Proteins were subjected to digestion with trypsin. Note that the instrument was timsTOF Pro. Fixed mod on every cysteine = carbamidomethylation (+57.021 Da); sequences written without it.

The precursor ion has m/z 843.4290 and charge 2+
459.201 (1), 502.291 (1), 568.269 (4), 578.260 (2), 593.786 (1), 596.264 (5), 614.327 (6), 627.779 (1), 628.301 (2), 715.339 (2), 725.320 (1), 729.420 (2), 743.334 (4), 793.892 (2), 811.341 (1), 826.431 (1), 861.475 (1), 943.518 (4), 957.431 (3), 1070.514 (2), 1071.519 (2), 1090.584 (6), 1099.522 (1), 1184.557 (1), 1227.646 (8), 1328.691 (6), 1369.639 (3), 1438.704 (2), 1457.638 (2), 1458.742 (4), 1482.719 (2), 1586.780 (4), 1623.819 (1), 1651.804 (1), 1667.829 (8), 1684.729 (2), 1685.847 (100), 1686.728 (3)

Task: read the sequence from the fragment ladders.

Taking the precursor at m/z 843.4290 with its charge of 2+, we get a neutral mass of 1684.843 Da.

Here is the y series, read from the C-terminus and starting from water plus a proton (19.018):
y 729.420: +710.402 = an unread stretch
y 943.518: +214.098 = tentatively D + V, order unknown
y 1090.584: +147.066 = F
y 1227.646: +137.062 = H
y 1328.691: +101.045 = T
y 1586.780: +258.089 = tentatively E + E
From the final y ion to the whole peptide (MH+): 99.07 = V

b ions in order from the N-terminus, measured from a proton (1.007):
b 596.264: +595.257 = an unread stretch
b 743.334: +147.070 = F
b 957.431: +214.097 = tentatively D + V, order unknown
b 1070.514: +113.083 = L/I
b 1184.557: +114.043 = N
b 1369.639: +185.082 = tentatively A + N, or G + Q, order unknown
b 1482.719: +113.080 = L/I
Spacing between the final b ion and MH+ minus water: 185.12 = tentatively G + K, order unknown

Reading, N- to C-terminus: V<258.089>THF<214.097>LN<185.082>L<185.12> (unresolved stretches are given as masses). Read L as L or I.

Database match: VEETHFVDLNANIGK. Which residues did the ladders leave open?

EE weighs 258.085, for the gap of 258.089.
VD weighs 214.095, for the gap of 214.097.
AN weighs 185.080, for the gap of 185.082.
GK weighs 185.116, for the gap of 185.12.
Total: 1684.842 Da calculated, 1684.843 Da from the precursor.

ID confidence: 99%
Peak annotations:
ion	m/z
y7	729.420
y9	943.518
y10	1090.584
y11	1227.646
y11²⁺	614.327
y12	1328.691
y14	1586.780
y14²⁺	793.892
b5	596.264
b6	743.334
b8	957.431
b9	1070.514
b10	1184.557
b11²⁺	628.301
b12	1369.639
b13	1482.719
y8-H2O	826.431
b5-H2O	578.260
b6-H2O	725.320
a5	568.269
a6	715.339
parent	1685.847
b9 iso1	1071.519